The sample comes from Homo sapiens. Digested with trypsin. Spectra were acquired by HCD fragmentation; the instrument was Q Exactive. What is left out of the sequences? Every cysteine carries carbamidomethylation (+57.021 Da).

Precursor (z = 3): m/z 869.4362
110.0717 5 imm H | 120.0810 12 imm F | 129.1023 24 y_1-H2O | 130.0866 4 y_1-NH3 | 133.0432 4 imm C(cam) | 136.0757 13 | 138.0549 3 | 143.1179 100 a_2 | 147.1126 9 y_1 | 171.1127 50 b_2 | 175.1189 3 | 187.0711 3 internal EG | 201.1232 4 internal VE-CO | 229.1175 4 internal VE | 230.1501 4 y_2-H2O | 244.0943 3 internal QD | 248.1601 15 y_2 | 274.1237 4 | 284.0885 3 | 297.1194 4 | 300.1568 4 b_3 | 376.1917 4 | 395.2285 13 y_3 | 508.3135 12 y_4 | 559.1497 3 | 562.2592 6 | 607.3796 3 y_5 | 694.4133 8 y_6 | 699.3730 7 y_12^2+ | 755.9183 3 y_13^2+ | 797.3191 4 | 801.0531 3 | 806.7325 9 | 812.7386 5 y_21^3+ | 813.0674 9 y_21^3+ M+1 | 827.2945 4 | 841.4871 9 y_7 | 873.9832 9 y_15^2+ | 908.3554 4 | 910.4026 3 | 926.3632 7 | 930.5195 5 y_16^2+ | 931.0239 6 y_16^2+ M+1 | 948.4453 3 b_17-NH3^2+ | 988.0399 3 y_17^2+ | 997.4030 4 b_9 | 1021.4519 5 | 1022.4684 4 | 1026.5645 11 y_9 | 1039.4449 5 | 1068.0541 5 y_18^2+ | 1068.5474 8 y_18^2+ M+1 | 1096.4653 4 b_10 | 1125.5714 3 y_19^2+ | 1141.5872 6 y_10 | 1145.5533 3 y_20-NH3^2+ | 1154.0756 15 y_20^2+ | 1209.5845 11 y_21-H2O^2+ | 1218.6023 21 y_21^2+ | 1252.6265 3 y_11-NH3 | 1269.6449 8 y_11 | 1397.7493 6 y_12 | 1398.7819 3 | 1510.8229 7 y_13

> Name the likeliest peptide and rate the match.
  AVEGDCDIHVLKQDGQFSVLFTK	secure